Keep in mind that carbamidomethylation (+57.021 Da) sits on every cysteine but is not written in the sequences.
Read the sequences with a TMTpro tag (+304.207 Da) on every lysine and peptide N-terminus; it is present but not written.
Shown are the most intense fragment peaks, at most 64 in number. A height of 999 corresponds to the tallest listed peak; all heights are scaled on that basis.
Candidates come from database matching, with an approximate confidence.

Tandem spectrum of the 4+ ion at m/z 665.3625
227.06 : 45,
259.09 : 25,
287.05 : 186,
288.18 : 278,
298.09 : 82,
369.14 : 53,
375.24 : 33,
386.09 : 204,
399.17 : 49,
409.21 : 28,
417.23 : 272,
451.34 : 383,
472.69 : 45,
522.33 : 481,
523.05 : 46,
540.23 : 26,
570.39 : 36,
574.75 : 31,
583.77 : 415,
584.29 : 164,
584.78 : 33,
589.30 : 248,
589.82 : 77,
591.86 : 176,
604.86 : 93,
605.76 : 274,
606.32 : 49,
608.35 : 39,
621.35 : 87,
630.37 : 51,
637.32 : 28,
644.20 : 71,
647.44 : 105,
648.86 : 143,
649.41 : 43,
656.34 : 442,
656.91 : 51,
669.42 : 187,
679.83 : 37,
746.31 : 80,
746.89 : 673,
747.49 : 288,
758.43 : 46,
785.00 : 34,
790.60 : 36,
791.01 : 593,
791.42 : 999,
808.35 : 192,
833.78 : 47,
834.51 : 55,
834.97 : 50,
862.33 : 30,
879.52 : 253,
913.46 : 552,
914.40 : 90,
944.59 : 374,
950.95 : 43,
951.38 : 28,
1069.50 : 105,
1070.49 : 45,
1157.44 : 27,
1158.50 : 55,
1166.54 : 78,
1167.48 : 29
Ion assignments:
288.18	y2 +LR
621.35	y5 +FAD
758.43	y6 +H
1069.50	y9 +PVD
1166.54	y10 +P
583.77	y10 2+
589.30	b5 2+
746.89	b8 2+ +FPA
950.95	b12 2+
791.42	b16 3+
386.09	y3-NH3
1070.49	y9 13C
1167.48	y10 13C
Proposed sequence: YKGGYFPAPPVDHFADLR - 0.90
Mods: only the fixed ones
Theoretical neutral mass: 2657.4251 Da
Error: -1.6 ppm
Cleavages seen: 6 of 17
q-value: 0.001
Precursor neutral mass: 2657.421 Da

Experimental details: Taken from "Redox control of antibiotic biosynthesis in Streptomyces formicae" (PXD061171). The biological source of the sample is Streptomyces formicae. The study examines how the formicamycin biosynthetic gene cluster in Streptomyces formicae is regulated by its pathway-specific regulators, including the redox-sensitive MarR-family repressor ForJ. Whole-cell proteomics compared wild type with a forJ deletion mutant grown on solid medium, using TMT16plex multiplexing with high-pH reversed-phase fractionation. Experimental condition: material: whole-cell biomass; medium: SFM agar; time: 5 days growth. The proteins had been digested by trypsin. Measured on Orbitrap Eclipse (CID). Fragment tolerance: 0.5 m/z.